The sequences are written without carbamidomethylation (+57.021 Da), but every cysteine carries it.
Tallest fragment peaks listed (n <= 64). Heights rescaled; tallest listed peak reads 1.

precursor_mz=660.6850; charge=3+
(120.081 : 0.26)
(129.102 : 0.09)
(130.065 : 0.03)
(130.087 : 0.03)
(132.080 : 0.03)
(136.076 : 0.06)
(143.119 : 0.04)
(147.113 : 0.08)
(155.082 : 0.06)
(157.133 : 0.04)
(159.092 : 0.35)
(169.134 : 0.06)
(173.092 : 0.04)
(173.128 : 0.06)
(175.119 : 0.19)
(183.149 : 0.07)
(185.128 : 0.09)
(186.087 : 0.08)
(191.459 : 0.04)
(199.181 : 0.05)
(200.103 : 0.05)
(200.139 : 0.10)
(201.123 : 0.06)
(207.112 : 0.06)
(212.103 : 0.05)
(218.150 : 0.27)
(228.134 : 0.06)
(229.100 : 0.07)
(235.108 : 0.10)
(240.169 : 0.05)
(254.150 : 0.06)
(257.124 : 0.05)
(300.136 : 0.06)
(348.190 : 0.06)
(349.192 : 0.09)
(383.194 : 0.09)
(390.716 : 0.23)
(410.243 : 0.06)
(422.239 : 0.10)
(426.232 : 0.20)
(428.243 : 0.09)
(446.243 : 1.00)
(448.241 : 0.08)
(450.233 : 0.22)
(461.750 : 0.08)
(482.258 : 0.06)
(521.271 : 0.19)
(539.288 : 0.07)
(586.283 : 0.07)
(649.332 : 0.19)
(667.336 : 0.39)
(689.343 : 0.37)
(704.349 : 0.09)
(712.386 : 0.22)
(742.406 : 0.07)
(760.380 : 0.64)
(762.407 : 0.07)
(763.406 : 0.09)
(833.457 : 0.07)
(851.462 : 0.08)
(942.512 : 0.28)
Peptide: QAGPIAEIAAANIAGWPMAK - very high, 99%
Mods: none | Molecular formula: C89H142N24O25S | Share of listed intensity explained: 60% | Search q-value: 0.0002 | Precursor neutral mass: 1979.033 Da
Fragment ions: y1 +K at 147.113, y2 +A at 218.150, y3 +M at 349.192, y4 +P at 446.243, y6 +GW at 689.343, y7 +A at 760.380, b2 +QA at 200.103, b3 +G at 257.124, b7 at 667.336, b9 +IA at 851.462, y1-18 at 129.102, y1-17 at 130.087, y2-18 at 200.139, y2-17 at 201.123, b5-17 at 450.233, b6-17 at 521.271, b7-18 at 649.332, b8-18 at 762.407, b9-18 at 833.457, int(GP) at 155.082, int(IA-28) at 157.133, int(IA) at 185.128, int(AN) at 186.087, int(NI) at 228.134, int(PM) at 229.100, int(PMA) at 300.136, W immonium at 159.092

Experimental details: Sample organism: Mycobacterium tuberculosis TBR27. The sample: material: inner membrane domain fraction; medium: Middlebrook 7H9 with OADC. Digestion of the proteins employed trypsin. Data acquired on Q Exactive.